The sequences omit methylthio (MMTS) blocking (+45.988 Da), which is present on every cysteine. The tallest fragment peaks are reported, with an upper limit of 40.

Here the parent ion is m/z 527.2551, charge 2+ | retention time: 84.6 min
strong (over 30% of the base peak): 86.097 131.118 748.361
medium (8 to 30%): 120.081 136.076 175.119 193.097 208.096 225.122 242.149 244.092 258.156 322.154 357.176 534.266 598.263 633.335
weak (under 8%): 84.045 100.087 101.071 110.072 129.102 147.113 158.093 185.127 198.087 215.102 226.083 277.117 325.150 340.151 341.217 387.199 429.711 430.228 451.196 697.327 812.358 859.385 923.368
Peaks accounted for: 175.119 y1 +R | 322.154 y2 +M(ox) | 451.196 y3 +E | 598.263 y4 +F | 697.327 y5 +V | 812.358 y6 +D | 242.149 b2 +LQ | 357.176 b3 +D | 158.093 y1-NH3 | 258.156 y2-CH4SO | 387.199 y3-CH4SO | 534.266 y4-CH4SO | 633.335 y5-CH4SO | 748.361 y6-CH4SO | 225.122 b2-NH3 | 340.151 b3-NH3 | 215.102 internal DV | 244.092 internal QD | 277.117 internal FE | 84.045 imm E-H2O | 86.097 imm L/I | 101.071 imm Q | 120.081 imm F
Peptide: LQDVFEM(ox)R, probability 99%
Bond coverage: 6 of 7
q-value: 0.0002

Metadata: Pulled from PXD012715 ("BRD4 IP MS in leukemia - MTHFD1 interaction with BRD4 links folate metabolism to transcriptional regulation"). In terms of species, the sample is from Homo sapiens. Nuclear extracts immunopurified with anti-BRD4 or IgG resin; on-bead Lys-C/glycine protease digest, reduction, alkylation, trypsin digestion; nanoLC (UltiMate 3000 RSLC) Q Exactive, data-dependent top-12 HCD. Proteins were proteolysed with trypsin. Spectra were recorded on Q Exactive using HCD fragmentation.